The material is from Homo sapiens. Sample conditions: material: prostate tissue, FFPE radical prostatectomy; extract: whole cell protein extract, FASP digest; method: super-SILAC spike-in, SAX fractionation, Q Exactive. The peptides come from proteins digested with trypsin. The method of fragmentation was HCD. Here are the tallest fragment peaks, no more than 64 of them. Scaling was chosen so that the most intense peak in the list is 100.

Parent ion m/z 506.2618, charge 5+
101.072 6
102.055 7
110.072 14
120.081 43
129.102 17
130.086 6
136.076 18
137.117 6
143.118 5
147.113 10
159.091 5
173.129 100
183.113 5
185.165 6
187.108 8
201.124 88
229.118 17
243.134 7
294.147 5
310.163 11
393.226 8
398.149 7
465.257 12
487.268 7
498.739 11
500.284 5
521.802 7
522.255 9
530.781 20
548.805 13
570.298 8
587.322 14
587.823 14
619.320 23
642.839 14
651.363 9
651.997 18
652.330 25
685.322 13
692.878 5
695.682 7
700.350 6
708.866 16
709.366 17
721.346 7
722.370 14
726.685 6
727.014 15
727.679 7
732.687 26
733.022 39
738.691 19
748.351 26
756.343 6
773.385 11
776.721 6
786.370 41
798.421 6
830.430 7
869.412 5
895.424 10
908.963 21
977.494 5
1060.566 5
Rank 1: ISIEMHGTLEDQLSHLRQYEK
Conf.: confident
Mods: none
Theoretical neutral mass: 2526.2537 Da
Precursor error: +7.5 ppm
Protein's organism: Homo sapiens
Order not shown by the fragments: I1-S2, G7-T8, D11-Q12, H15-E20
Ions assigned:
101.072,immonium Q
102.055,immonium E
110.072,immonium H
129.102,y1-H2O
130.086,y1-NH3
136.076,immonium Y
147.113,y1
173.129,a2
183.113,b2-H2O
201.124,b2
243.134,int IE
398.149,int EMH
487.268,y7++
530.781,y8++
587.322,y9++
587.823,y9++ isotope
642.839,y10-NH3++
651.997,y16+++
652.330,y16+++ isotope
695.682,y17+++
700.350,y11-NH3++
708.866,y11++
709.366,y11++ isotope
738.691,y18+++
773.385,y12++
869.412,b8
908.963,y15++
977.494,y16++
1060.566,y8